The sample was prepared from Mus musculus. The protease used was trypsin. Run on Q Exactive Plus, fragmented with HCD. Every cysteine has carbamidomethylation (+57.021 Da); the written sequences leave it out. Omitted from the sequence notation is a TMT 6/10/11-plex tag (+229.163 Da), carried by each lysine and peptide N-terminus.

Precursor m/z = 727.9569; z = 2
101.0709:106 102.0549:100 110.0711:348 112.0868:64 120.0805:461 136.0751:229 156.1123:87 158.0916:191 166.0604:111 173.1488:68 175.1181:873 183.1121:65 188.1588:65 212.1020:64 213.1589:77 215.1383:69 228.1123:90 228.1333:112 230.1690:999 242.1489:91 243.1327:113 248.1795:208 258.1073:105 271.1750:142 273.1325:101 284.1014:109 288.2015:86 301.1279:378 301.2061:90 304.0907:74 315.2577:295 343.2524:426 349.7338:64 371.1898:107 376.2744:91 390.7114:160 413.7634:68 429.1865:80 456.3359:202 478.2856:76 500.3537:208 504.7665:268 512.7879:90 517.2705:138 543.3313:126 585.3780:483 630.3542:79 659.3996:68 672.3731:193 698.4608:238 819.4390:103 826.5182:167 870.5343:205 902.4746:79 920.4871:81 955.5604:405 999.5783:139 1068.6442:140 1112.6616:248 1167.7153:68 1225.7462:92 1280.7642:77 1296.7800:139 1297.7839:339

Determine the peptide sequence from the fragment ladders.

From precursor m/z 727.9569 and charge 2+, the neutral mass comes to 1453.899 Da.

y series | from C-terminus | start H2O + H+ (19.018):
y1 175.1181: +156.1003 = R
y2 288.2015: +113.0834 = L/I
y4 500.3537: +212.1522 = a gap (could be L/I + V, in either order)
y? 870.5343: +370.1806 = a gap (residues unknown)
y? 999.5783: +129.0440 = E
y? 1112.6616: +113.0833 = L/I
Last y ion to MH+: 342.24 = L/I with the terminal +229.16

From a start of one proton (1.007), the b ions read from the N-terminal end:
b1 343.2524: +342.2451 = L/I with the terminal +229.16
b2 456.3359: +113.0835 = L/I
b3 585.3780: +129.0421 = E
b4 698.4608: +113.0828 = L/I
b5 826.5182: +128.0574 = Q
b6 955.5604: +129.0422 = E
b7 1068.6442: +113.0838 = L/I
b8 1167.7153: +99.0711 = V
Spacing between the final b ion and MH+ minus water: 269.18 = a gap (could be L/I + R, in either order)

The sequence assigned to this spectrum is LLELQELVLR, and its computed mass is 1453.907 Da. The mass differences alone cannot distinguish L from I.

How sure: 99%
Peak annotations:
  101.0709 imm. Q
  102.0549 imm. E
  112.0868 imm. R-NH3
  158.0916 y(1)-NH3
  175.1181 y(1)
  230.1690 cleaved tag
  271.1750 y(2)-NH3
  288.2015 y(2)
  315.2577 a(1)
  343.2524 b(1)
  371.1898 internal ELQ
  456.3359 b(2)
  500.3537 y(4)
  585.3780 b(3)
  698.4608 b(4)
  826.5182 b(5)
  870.5343 y(7)
  955.5604 b(6)
  999.5783 y(8)
  1068.6442 b(7)
  1112.6616 y(9)
  1167.7153 b(8)